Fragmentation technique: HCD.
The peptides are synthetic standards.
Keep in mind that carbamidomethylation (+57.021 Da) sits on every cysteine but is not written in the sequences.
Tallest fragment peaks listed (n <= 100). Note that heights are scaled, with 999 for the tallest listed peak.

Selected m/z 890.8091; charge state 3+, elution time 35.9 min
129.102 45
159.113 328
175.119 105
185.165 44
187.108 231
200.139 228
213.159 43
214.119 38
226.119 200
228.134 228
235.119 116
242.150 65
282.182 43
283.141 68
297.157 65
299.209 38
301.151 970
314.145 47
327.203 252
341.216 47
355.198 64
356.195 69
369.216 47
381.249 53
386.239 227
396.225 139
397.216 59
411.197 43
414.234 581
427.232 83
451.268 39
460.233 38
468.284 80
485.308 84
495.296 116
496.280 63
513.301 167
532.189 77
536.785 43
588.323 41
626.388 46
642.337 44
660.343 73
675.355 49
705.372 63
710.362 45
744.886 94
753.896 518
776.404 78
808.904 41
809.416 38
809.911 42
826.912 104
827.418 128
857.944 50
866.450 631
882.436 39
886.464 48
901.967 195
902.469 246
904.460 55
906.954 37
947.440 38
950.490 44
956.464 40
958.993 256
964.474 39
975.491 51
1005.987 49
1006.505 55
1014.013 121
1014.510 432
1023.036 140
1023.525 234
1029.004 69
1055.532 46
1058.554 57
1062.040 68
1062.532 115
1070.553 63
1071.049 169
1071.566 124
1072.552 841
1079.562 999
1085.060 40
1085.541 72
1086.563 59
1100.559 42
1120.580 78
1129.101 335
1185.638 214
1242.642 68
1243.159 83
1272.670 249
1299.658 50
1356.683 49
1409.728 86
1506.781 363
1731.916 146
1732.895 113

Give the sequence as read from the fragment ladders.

The precursor's neutral mass is 2669.405 Da, given m/z 890.8091 and charge 3+.

Reading from the C-terminal end, the y series starts at water plus a proton (19.018):
y1 175.119: +156.101 = R
y3 451.268: +276.149 = a mass that would fit L/I + Y
y4 588.323: +137.055 = H
y5 675.355: +87.032 = S
y6 776.404: +101.049 = T
y7 904.460: +128.056 = Q
y8 975.491: +71.031 = A
y9 1072.552: +97.061 = P
y10 1185.638: +113.086 = L/I
y11 1272.670: +87.032 = S
y12 1409.728: +137.058 = H
y13 1506.781: +97.053 = P
From the final y ion to the full peptide (MH+): 1163.63 = residues not identified by this step

b series, read from the N-terminus, starting from a proton (1.007):
b2 187.108: +186.101 = a mass that would fit S + V
b3 301.151: +114.043 = N
b4 414.234: +113.083 = L/I
b5 513.301: +99.067 = V
b6 626.388: +113.087 = L/I

Joining the ladders at b 626.388 and y 1506.781: 538.25 = residues not identified by this step

These singly charged ions give only part of the sequence: (186.101 Da)NLVL(538.25 Da)PHSLPAQTSH(276.149 Da)R. Each L may be isoleucine.

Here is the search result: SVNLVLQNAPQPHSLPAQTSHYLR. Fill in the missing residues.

- SV: calculated 186.100, observed 186.101
- QNAPQ: calculated 538.250, observed 538.25
- YL: calculated 276.147, observed 276.149
The whole peptide comes to 2669.404 Da, against 2669.405 measured.

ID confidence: confident, 99%
Fragment assignments: a2 = 159.113, y1 = 175.119, int LV-CO = 185.165, b2 = 187.108, int NL-CO = 200.139, int LV = 213.159, int VN = 214.119, int PQ = 226.119, int NL = 228.134, int PH = 235.119, int LQ = 242.150, int LPA = 282.182, b3-H2O = 283.141, int APQ = 297.157, b3 = 301.151, int QNA = 314.145, int VNL = 327.203, int VLQ = 341.216, int LQN = 356.195, int SLPA = 369.216, a4 = 386.239, b4-H2O = 396.225, int QNAP = 411.197, b4 = 414.234, int LQNA = 427.232, y3 = 451.268, int PQPH = 460.233, a5 = 485.308, b5-H2O = 495.296, b5-NH3 = 496.280, b5 = 513.301, y9++ = 536.785, y4 = 588.323, b6 = 626.388, int PQPHSL = 660.343, y5 = 675.355, y12++ = 705.372, y13-H2O++ = 744.886, y13++ = 753.896, y6 = 776.404, y14-NH3++ = 809.416, y14-NH3++ isotope = 809.911, y15-NH3++ = 857.944, y15++ = 866.450, y7-H2O = 886.464, y16++ = 901.967, y16++ isotope = 902.469, y7 = 904.460, y17-NH3++ = 950.490, y17++ = 958.993, y8 = 975.491, y18-H2O++ = 1014.013, y18-NH3++ = 1014.510, y9-NH3 = 1055.532, y19-H2O++ = 1070.553, y19-NH3++ = 1071.049, y9 = 1072.552, y19++ = 1079.562, y20-NH3++ = 1120.580, y20++ = 1129.101, y10 = 1185.638, y22++ = 1242.642, y11 = 1272.670, y12 = 1409.728, y13 = 1506.781, y15 = 1731.916